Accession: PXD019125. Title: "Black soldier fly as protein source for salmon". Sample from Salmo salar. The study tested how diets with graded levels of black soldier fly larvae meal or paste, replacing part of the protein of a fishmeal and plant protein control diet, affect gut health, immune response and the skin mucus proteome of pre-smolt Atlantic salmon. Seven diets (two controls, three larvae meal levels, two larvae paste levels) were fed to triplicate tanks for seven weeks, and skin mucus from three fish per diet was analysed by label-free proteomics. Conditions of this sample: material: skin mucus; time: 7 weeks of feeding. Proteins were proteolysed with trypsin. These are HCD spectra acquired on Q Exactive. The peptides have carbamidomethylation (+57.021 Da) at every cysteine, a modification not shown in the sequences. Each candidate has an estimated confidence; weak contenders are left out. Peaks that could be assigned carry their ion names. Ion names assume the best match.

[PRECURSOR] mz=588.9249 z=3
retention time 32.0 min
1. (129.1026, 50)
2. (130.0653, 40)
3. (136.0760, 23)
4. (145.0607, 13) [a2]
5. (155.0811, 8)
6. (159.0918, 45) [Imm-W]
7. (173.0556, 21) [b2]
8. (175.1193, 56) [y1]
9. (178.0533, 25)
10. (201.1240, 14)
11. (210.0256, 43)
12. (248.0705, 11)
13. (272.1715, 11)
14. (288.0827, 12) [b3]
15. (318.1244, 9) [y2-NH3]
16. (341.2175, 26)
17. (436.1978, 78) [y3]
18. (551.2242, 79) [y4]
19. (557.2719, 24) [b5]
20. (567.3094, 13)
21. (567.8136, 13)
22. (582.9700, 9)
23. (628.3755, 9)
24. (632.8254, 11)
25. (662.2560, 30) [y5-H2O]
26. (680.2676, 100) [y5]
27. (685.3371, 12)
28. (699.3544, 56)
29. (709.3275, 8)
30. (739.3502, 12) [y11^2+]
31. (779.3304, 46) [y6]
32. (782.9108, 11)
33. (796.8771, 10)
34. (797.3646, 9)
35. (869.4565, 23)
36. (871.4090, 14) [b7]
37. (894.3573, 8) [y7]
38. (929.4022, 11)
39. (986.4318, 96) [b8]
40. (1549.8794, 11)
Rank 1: DGDLRQWDVEDTCR (99%)
Elemental formula: C71H109N23O28S; Calculated mass: 1763.7533 Da; Matched intensity: 58%; Cleavages seen: 9 of 13; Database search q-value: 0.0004; Protein: Deoxynucleoside triphosphate triphosphohydrolase SAMHD1 (LOC106591291, A0ABM3EGV4); Stretches of unproven order: D1-G2, L4-R5, Q6-W7, T12-C13